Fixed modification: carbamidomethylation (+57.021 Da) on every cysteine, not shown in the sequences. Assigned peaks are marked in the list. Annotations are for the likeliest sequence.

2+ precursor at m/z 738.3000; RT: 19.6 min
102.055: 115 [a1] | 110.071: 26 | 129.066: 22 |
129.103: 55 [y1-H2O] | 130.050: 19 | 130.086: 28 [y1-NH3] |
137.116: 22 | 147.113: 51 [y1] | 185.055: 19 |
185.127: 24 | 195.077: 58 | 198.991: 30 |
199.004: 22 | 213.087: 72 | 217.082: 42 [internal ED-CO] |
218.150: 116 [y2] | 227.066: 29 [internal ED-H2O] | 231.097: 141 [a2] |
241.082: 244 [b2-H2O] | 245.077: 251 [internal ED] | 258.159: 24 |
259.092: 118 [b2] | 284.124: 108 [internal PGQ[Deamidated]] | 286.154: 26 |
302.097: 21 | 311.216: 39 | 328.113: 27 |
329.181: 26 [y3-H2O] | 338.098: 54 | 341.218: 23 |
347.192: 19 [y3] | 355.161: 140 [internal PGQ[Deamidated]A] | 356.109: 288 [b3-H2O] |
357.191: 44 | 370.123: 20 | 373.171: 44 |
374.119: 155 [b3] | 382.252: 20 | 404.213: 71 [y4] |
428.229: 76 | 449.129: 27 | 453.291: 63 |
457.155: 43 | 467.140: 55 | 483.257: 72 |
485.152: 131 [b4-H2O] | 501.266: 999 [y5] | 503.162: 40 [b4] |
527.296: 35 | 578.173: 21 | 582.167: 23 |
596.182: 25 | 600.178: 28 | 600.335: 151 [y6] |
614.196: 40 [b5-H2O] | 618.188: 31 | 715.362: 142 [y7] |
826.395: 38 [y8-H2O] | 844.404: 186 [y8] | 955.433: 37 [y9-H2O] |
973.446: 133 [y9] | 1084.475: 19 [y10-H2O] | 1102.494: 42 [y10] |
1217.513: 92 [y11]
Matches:
#1 EEDEEEDVPGQ[Deamidated]AK [0.90]
Modifications: deamidation on Q11; Chemical formula: C59H90N14O30; Precursor mass error: -6.3 ppm; From protein: Calreticulin (CALR, P27797); Location: 402-414; Protein's organism: Homo sapiens; Observed mass: 1474.585 Da

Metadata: Organism(s): Homo sapiens. Conditions of this sample: strain: HEK293; material: cells; extract: total proteome; method: SILAC labelling; fraction: 03. Protease used: trypsin. Ion dissociation was performed by HCD.